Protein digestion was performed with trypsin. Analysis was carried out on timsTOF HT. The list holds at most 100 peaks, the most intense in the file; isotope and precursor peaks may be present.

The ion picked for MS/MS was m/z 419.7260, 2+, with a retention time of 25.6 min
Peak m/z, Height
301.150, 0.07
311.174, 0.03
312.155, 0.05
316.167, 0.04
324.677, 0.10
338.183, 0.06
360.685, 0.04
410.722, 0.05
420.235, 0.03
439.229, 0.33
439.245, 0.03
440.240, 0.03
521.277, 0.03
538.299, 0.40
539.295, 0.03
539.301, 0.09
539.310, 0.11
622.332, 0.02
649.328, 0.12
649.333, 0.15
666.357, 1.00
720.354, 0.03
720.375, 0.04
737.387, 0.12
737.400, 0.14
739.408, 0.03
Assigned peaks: b3 = 301.15, y5-H2O++ = 324.68, y2 = 338.18, y6-NH3++ = 360.69, p-H2O++ = 410.72, y3 = 439.23, y4-NH3 = 521.28, y4 = 538.30, y4 M+1 = 539.30, y5-NH3 = 649.33, y5 = 666.36, y6-NH3 = 720.38, y6 = 737.40
Matches:
1. TAQVTYR	0.99
Mods: none
Molecular formula: C36H59N11O12
Monoisotopic mass: 837.4345 Da
Precursor mass error: +3.6 ppm
Matched intensity: 79%
Backbone bonds with an ion: 5 of 6
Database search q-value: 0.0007
Neutral mass: 837.437 Da